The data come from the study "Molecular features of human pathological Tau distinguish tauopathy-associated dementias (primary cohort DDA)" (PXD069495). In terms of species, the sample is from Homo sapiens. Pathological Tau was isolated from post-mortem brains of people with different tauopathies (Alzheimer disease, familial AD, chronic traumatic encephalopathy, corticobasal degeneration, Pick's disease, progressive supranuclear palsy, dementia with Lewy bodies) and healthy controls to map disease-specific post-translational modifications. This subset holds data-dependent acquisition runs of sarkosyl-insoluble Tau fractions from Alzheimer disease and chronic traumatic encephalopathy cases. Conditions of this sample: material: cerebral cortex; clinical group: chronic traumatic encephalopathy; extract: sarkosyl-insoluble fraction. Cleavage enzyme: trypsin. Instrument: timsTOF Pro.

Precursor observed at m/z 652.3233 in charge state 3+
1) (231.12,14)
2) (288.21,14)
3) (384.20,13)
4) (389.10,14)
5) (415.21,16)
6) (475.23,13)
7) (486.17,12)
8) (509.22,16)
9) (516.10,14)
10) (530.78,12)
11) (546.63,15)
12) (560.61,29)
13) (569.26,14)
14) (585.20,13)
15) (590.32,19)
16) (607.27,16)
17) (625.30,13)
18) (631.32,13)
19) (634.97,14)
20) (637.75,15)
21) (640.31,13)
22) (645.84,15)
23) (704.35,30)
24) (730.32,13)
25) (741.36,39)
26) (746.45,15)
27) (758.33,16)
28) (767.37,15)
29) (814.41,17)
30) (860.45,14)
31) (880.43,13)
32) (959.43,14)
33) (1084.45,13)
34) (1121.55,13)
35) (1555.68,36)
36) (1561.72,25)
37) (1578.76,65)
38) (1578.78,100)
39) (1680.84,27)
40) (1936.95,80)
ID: QFTPC(pam)QLLADHANSPNK
ID confidence: 60%
Close rivals: nothing close
Neutral mass: 1953.948 Da
Assignments:
1) (231.12,14) "?"
2) (288.21,14) "?"
3) (384.20,13) "y7^2"
4) (389.10,14) "?"
5) (415.21,16) "?"
6) (475.23,13) "?"
7) (486.17,12) "?"
8) (509.22,16) "?"
9) (516.10,14) "?"
10) (530.78,12) "?"
11) (546.63,15) "?"
12) (560.61,29) "y15^3"
13) (569.26,14) "?"
14) (585.20,13) "?"
15) (590.32,19) "?"
16) (607.27,16) "?"
17) (625.30,13) "?"
18) (631.32,13) "?"
19) (634.97,14) "?"
20) (637.75,15) "?"
21) (640.31,13) "?"
22) (645.84,15) "y12-17^2"
23) (704.35,30) "?"
24) (730.32,13) "?"
25) (741.36,39) "y13^2"
26) (746.45,15) "?"
27) (758.33,16) "b6-18"
28) (767.37,15) "y7"
29) (814.41,17) "?"
30) (860.45,14) "?"
31) (880.43,13) "?"
32) (959.43,14) "?"
33) (1084.45,13) "?"
34) (1121.55,13) "?"
35) (1555.68,36) "?"
36) (1561.72,25) "y14-17"
37) (1578.76,65) "y14"
38) (1578.78,100) "?"
39) (1680.84,27) "?"
40) (1936.95,80) "?"